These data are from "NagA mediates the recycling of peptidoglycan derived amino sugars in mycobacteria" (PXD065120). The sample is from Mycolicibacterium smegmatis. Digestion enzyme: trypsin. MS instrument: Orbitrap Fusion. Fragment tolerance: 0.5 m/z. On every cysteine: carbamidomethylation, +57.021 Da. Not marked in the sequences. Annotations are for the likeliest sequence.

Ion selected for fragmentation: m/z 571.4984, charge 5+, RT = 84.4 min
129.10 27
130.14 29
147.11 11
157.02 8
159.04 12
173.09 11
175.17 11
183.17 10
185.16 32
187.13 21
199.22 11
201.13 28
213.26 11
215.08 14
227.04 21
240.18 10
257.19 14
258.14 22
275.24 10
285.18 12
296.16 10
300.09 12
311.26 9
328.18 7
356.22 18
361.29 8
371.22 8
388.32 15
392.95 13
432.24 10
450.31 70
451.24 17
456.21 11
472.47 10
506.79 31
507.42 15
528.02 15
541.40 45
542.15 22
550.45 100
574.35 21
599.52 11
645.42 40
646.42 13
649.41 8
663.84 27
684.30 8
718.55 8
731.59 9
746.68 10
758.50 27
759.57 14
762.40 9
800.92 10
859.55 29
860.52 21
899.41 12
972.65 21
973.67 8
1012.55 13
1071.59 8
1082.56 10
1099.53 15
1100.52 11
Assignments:
147.11,y1
275.24,y2
388.32,y3
574.35,y5
645.42,y6
758.50,y7
859.55,y8
972.65,y9
285.18,b2
392.95,b6++
899.41,b7
450.31,b7++
1012.55,b8
506.79,b8++
1099.53,b9
550.45,b9++
129.10,y1-H2O
130.14,y1-NH3
371.22,y3-NH3
541.40,b9-H2O++
257.19,a2 or y2-H2O
1071.59,a9 or y10
646.42,y6 isotope
759.57,y7 isotope
973.67,y9 isotope
1100.52,b9 isotope
Rank 1: HFLRDDDLSPEEQAEVLTLAADLKK (prob. 0.99)
Precursor error: +0.0 ppm | Species: Mycolicibacterium smegmatis | Order taken from the database: H1-F2, L3-D6, P10-V16, A21-D22